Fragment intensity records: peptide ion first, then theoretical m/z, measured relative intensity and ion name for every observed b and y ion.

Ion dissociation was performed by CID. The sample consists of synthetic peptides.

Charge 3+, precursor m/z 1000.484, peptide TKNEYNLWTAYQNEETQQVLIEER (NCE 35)
304.162: 18 y2+
433.204: 88 y3+
443.753: 1 y7++
473.235: 3 b4+
546.288: 63 y4+
558.306: 3 y9++
575.780: 1 b9++
622.828: 2 y10++
636.299: 8 b5+
659.372: 100 y5+
687.349: 2 y11++
692.830: 3 b11++
744.370: 5 y12++
750.342: 9 b6+
756.859: 8 b12++
758.441: 49 y6+
808.400: 15 y13++
813.881: 5 b13++
863.426: 37 b7+
878.402: 21 b14++
886.499: 42 y7+
889.931: 41 y14++
925.450: 19 y15++
942.924: 11 b15++
975.974: 51 y16++
1014.558: 26 y8+
1049.505: 72 b8+
1057.477: 14 b17++
1069.013: 53 y17++
1115.605: 44 y9+
1121.506: 30 b18++
1125.556: 8 y18++
1150.553: 26 b9+
1171.040: 15 b19++
1182.577: 9 y19++
1221.590: 39 b10+
1227.582: 40 b20++
1244.648: 31 y10+
1264.109: 3 y20++
1284.124: 74 b21++
1328.630: 2 y21++
1348.646: 19 b22++
1373.691: 11 y11+
1384.653: 19 b11+
1385.651: 21 y22++
1413.167: 4 b23++
1449.699: 1 y23++
1487.734: 15 y12+
1512.712: 8 b12+
1615.792: 6 y13+
1626.755: 3 b13+
1755.797: 2 b14+
1778.856: 3 y14+
1884.840: 2 b15+
1985.888: 1 b16+

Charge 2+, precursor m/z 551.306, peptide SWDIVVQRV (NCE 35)
274.119: 22 b2+
389.146: 20 b3+
402.246: 21 y3+
492.767: 100 b8++
501.314: 47 y4+
502.230: 44 b4+
507.790: 5 y8++
600.383: 38 y5+
601.298: 33 b5+
700.366: 12 b6+
713.467: 12 y6+
828.494: 28 y7+
984.526: 5 b8+

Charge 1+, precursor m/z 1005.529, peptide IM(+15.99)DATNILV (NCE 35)
376.154: 2 b3+
447.191: 3 b4+
548.238: 3 b5+
559.345: 1 y5+
662.281: 16 b6+
745.409: 2 y7+
775.365: 100 b7+
888.450: 85 b8+

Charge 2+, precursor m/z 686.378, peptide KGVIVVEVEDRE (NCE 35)
285.192: 9 b3+
298.710: 5 b6++
304.162: 21 y2+
398.276: 27 b4+
412.766: 1 b8++
419.188: 27 y3+
438.209: 1 y7++
477.287: 1 b9++
487.743: 1 y8++
497.345: 34 b5+
534.800: 2 b10++
544.285: 1 y9++
548.231: 21 y4+
596.413: 26 b6+
612.851: 54 b11++
622.330: 14 y11++
647.299: 35 y5+
725.456: 14 b7+
776.342: 57 y6+
824.524: 12 b8+
875.411: 100 y7+
953.567: 23 b9+
974.479: 91 y8+
1068.594: 19 b10+
1087.563: 39 y9+
1186.631: 9 y10+
1224.695: 1 b11+
1243.653: 45 y11+